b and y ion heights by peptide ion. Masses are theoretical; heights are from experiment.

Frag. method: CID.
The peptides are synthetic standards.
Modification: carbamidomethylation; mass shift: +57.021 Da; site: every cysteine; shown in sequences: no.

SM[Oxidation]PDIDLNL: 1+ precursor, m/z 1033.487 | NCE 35
332.127 1 b3
359.229 1 y3
447.154 2 b4
474.256 1 y4
560.238 14 b5
587.340 3 y5
675.265 10 b6
702.367 1 y6
788.349 38 b7
799.420 100 y7
902.392 29 b8
946.455 1 y8

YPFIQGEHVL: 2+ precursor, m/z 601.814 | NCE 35
231.170 6 y2
261.123 15 b2
368.229 7 y3
398.222 1 y7(2+)
408.192 13 b3
486.732 100 b8(2+)
497.272 3 y4
520.282 81 y9(2+)
521.276 11 b4
536.267 59 b9(2+)
554.293 27 y5
649.334 10 b5
682.352 24 y6
706.356 2 b6
795.436 28 y7
835.398 9 b7
942.504 39 y8
972.457 26 b8
1039.557 5 y9
1071.526 2 b9

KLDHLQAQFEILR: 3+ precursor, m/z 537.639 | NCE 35
175.119 6 y1
201.147 1 y3(2+)
242.186 5 b2
247.640 2 b4(2+)
288.203 16 y2
304.182 3 b5(2+)
339.203 7 y5(2+)
357.213 4 b3
368.211 22 b6(2+)
401.287 30 y3
403.730 29 b7(2+)
438.751 9 y7(2+)
467.759 75 b8(2+)
494.272 37 b4
502.780 10 y8(2+)
530.330 53 y4
559.322 12 y9(2+)
605.814 20 b10(2+)
607.356 22 b5
627.851 12 y10(2+)
662.356 13 b11(2+)
677.398 100 y5
685.365 20 y11(2+)
718.898 13 b12(2+)
735.415 13 b6
741.907 53 y12(2+)
805.457 22 y6
806.452 22 b7
876.494 34 y7
934.510 8 b8
1004.552 3 y8
1081.579 1 b9
1117.636 1 y9
1323.706 1 b11

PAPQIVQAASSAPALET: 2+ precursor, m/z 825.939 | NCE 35
249.108 1 y2
266.150 1 b3
362.192 2 y3
394.208 2 b4
433.229 1 y4
507.293 11 b5
530.282 78 y5
601.319 45 y6
606.361 31 b6
688.351 21 y7
734.420 22 b7
775.383 62 y8
805.457 24 b8
846.420 13 y9
876.494 74 b9
917.457 15 y10
963.526 36 b10
1045.516 23 y11
1050.558 59 b11
1121.595 100 b12
1144.584 11 y12
1218.648 1 b13
1257.668 1 y13
1289.685 6 b14
1385.727 1 y14
1402.769 16 b15
1482.780 1 y15
1531.812 1 b16

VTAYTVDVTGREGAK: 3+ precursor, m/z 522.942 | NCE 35
201.123 7 b2
272.160 1 b3
275.171 1 y3
309.172 1 y6(2+)
359.696 1 y7(2+)
404.214 1 y4
409.230 2 y8(2+)
435.224 1 b4
466.743 1 y9(2+)
516.278 4 y10(2+)
536.271 1 b5
560.315 1 y5
566.801 7 y11(2+)
582.306 1 b11(2+)
617.337 1 y6
648.333 17 y12(2+)
683.852 100 y13(2+)
710.857 1 b14(2+)
718.384 1 y7
734.376 13 y14(2+)
750.367 1 b7
817.453 1 y8
849.435 1 b8
932.480 1 y9
950.483 1 b9

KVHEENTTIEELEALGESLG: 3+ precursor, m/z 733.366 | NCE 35
228.171 1 b2
276.155 4 y3
312.161 1 b5(2+)
365.230 1 b3
369.182 8 b6(2+)
405.198 2 y4
419.706 3 b7(2+)
462.219 11 y5
470.230 11 b8(2+)
494.272 1 b4
526.772 26 b9(2+)
575.304 12 y6
591.293 22 b10(2+)
623.315 3 b5
646.341 17 y7
655.815 32 b11(2+)
712.357 21 b12(2+)
737.358 1 b6
775.383 13 y8
776.878 30 b13(2+)
812.397 48 b14(2+)
838.405 3 b7
868.939 94 b15(2+)
888.467 9 y9
897.449 15 b16(2+)
939.453 4 b8
961.971 100 b17(2+)
985.963 2 y18(2+)
1005.487 94 b18(2+)
1017.510 7 y10
1035.497 4 y19(2+)
1052.537 3 b9
1062.029 3 b19(2+)
1146.552 12 y11
1181.580 1 b10
1259.637 3 y12
1310.622 1 b11
1360.684 1 y13
1423.706 1 b12
1461.732 1 y14
1552.749 1 b13
1623.786 1 b14

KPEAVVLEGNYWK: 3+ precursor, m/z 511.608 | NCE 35
147.113 1 y1
213.621 1 b4(2+)
226.155 1 b2
305.653 1 y4(2+)
312.689 7 b6(2+)
333.192 8 y2
334.164 5 y5(2+)
355.198 6 b3
369.231 36 b7(2+)
398.685 18 y6(2+)
426.235 3 b4
433.753 100 b8(2+)
455.227 58 y7(2+)
462.263 14 b9(2+)
496.255 13 y3
504.761 4 y8(2+)
519.285 1 b10(2+)
525.303 26 b5
554.295 1 y9(2+)
600.817 11 b11(2+)
610.298 15 y4
624.372 91 b6
654.335 1 y11(2+)
667.320 97 y5
693.856 18 b12(2+)
702.862 1 y12(2+)
737.456 27 b7
796.362 57 y6
866.498 3 b8
909.446 12 y7
923.520 1 b9
1008.515 1 y8
1037.563 1 b10
1200.626 1 b11

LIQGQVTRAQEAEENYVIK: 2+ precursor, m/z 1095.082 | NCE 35
355.234 7 b3
359.265 6 y3
412.255 3 b4
484.288 2 b9(2+)
522.329 9 y4
540.314 3 b5
548.317 1 b10(2+)
611.801 3 y10(2+)
612.838 3 b11(2+)
636.372 20 y5
639.382 13 b6
648.357 4 b12(2+)
712.878 22 b13(2+)
725.370 2 y12(2+)
740.430 3 b7
765.414 26 y6
775.894 6 y13(2+)
834.421 30 b15(2+)
889.458 2 y15(2+)
894.457 21 y7
896.531 49 b8
915.953 98 b16(2+)
917.968 10 y16(2+)
965.487 76 b17(2+)
965.494 76 y8
967.568 26 b9
981.998 7 y17(2+)
1038.540 9 y18(2+)
1222.595 9 y10
1224.670 100 b11
1293.632 14 y11
1295.707 67 b12
1424.749 75 b13
1449.733 8 y12
1550.781 4 y13
1553.792 52 b14
1649.849 12 y14
1667.835 21 b15
1777.908 2 y15
1834.929 4 y16
1929.966 51 b17

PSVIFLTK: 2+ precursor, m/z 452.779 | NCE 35
147.113 4 y1
185.092 27 b2
248.160 9 y2
284.160 17 b3
311.202 1 y5(2+)
360.736 1 y6(2+)
361.245 9 y3
397.245 10 b4
508.313 35 y4
544.313 6 b5
621.397 67 y5
657.397 6 b6
720.465 100 y6
758.445 4 b7
807.497 84 y7

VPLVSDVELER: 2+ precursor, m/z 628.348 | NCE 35
197.128 3 b2
304.162 1 y2
310.213 15 b3
323.182 1 y5(2+)
409.281 11 b4
417.246 4 y3
473.746 1 y8(2+)
496.313 4 b5
530.288 3 y9(2+)
546.288 6 y4
578.814 100 y10(2+)
611.340 9 b6
645.357 10 y5
710.408 2 b7
760.384 18 y6
839.451 2 b8
847.416 69 y7
946.484 31 y8
952.535 1 b9
1059.568 21 y9
1081.578 2 b10
1156.621 3 y10

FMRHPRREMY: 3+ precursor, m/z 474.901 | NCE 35
182.081 29 y1
218.112 1 b3(2+)
279.116 7 b2
286.642 27 b4(2+)
335.168 6 b5(2+)
377.687 30 y5(2+)
413.219 37 b6(2+)
426.213 100 y6(2+)
435.217 42 b3
491.269 43 b7(2+)
494.743 88 y7(2+)
555.791 23 b8(2+)
572.276 90 b4
621.311 32 b9(2+)
669.329 1 b5
754.366 2 y5
988.478 1 y7

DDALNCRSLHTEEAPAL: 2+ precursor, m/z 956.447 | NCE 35
300.192 8 y3
302.098 1 b3
371.229 5 y4
415.182 2 b4
434.214 3 y8(2+)
500.271 3 y5
523.240 4 b9(2+)
529.225 2 b5
534.272 4 y10(2+)
612.323 3 y11(2+)
629.314 4 y6
642.294 10 b11(2+)
689.256 3 b6
692.338 8 y12(2+)
706.815 14 b12(2+)
730.362 18 y7
749.359 9 y13(2+)
771.336 42 b13(2+)
806.855 66 b14(2+)
841.420 66 y15(2+)
845.357 10 b7
855.381 18 b15(2+)
867.421 25 y8
890.900 100 b16(2+)
898.933 70 y16(2+)
980.505 2 y9
1045.473 17 b9
1067.537 4 y10
1182.532 21 b10
1223.638 3 y11
1283.580 7 b11
1383.669 2 y12
1412.622 7 b12
1497.711 3 y13
1541.665 8 b13
1612.702 33 b14

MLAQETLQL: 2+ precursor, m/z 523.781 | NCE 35
245.132 34 b2
260.160 37 y2
316.169 8 b3
373.245 33 y3
444.228 47 b4
474.292 43 y4
573.270 41 b5
603.335 21 y5
674.318 47 b6
731.393 13 y6
787.402 71 b7
802.430 19 y7
915.460 100 b8
915.515 100 y8